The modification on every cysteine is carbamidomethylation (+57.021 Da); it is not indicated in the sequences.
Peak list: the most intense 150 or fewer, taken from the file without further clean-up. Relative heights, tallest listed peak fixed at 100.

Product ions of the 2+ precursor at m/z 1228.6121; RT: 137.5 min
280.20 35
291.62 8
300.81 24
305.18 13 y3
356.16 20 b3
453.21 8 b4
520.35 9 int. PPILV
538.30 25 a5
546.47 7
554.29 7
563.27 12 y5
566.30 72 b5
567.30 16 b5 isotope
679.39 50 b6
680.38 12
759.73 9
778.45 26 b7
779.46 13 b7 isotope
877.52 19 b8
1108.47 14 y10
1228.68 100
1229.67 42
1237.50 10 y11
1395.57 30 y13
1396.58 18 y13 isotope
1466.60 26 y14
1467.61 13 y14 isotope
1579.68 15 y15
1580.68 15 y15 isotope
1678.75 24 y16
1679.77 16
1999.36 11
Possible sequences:
1. (pyro)-QFPPILVVLASAESEDDVEEASK [very high, 99%]
Formula: C109H170N24O40; Monoisotopic mass: 2455.2006 Da; Share of listed intensity explained: 62%; Neutral mass: 2455.210 Da

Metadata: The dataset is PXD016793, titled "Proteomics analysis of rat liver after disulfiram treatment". Sample from Rattus norvegicus. Recorded for this sample: strain: Sprague-Dawley; material: liver; treatment: disulfiram; dose: 100 mg/kg body weight; medium: standard diet; time: 12 weeks. Cleaved with trypsin. Spectra were recorded on Q Exactive using HCD fragmentation.